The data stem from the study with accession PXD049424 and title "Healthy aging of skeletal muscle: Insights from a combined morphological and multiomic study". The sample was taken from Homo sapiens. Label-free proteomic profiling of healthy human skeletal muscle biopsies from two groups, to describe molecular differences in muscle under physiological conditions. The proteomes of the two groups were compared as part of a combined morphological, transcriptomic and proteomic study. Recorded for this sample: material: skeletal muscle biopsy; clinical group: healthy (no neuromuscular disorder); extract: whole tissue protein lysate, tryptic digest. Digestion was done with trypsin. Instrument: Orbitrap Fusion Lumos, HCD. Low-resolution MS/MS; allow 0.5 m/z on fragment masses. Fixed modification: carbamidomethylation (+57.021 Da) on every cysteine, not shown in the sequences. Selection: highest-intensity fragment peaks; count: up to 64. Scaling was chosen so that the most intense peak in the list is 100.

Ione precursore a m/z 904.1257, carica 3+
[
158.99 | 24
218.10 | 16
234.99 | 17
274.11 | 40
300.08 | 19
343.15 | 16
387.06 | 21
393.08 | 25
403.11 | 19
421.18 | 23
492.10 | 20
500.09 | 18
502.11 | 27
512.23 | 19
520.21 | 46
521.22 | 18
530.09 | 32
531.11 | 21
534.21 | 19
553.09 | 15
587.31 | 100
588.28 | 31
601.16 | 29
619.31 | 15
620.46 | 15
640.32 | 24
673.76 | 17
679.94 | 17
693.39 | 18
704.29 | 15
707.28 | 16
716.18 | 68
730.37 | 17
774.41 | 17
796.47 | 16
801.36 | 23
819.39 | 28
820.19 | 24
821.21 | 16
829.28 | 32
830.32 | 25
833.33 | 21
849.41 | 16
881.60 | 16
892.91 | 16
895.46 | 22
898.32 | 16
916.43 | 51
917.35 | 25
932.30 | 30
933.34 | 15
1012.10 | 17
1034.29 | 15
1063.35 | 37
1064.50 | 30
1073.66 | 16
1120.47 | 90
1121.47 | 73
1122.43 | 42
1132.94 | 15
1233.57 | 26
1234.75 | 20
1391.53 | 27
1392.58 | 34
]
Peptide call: SADFVVEAIGTEVGTLGFSIEGPSQAK via the M+1 peak (highly likely)
PTMs: none
Molecular formula: C120H189N29O42
Calculated monoisotopic mass: 2708.3545 Da
Explained intensity: 62%
Bond coverage: 17 of 26
Protein: Filamin-C (FLNC, Q14315)
Protein positions: 589-615
Taxon: Homo sapiens
Peak labels: b2 (158.99), y2 (218.10), b3 (274.11), a4 (393.08), b4-H2O (403.11), b4 (421.18), b5-H2O (502.11), y5-H2O (512.23), b5 (520.21), b5 iso1 (521.22), y5 (530.09), y6 (587.31), y6 iso1 (588.28), b6-H2O (601.16), b6 (619.31), y7 (716.18), b8-H2O or y16-H2O²⁺ (801.36), b8 (819.39), y8 (829.28), y9 (916.43), y9 iso1 (917.35), b9 (932.30), b9 iso1 (933.34), y10 (1063.35), y10 iso1 (1064.50), y11 (1120.47), y11 iso1 (1121.47), y12 (1233.57), y12 iso1 (1234.75), y14 (1391.53)